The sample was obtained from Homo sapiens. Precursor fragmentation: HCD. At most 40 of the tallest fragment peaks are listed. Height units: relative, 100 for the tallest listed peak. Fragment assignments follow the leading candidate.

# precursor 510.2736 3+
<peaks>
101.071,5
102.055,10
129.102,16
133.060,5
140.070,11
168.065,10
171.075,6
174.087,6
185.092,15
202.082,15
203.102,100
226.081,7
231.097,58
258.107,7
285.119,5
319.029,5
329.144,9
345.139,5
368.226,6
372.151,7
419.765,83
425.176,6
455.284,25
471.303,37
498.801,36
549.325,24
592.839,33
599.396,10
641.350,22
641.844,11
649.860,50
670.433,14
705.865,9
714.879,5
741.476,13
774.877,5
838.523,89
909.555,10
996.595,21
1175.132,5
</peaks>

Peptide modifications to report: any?
No reportable modification.

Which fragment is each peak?
y4 471.303, y5 +K 599.396, y6 +A 670.433, y7 +A 741.476, y8 +P 838.523, y8++ 419.765, y9 +A 909.555, y9++ 455.284, y10 +S 996.595, y10++ 498.801, y11++ +T 549.325, y12++ +S 592.839, y13++ +N 649.860, b2 +TE 231.097, b3 +N 345.139, y13-NH3++ 641.350, y14-NH3++ 705.865, a2 203.102, int. NS-CO 174.087, int. NS 202.082, int. PAAK 368.226, imm. E 102.055

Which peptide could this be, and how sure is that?
TENSTSAPAAKPKRA
Probability correct: 99%

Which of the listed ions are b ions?
b2 and b3.

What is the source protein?
Histone H1.0 (H1-0, P07305), residues 2 to 16.

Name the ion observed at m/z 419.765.
m/z 419.765 is y8++: the last 8 residues (PAAKPKRA), charge 2+.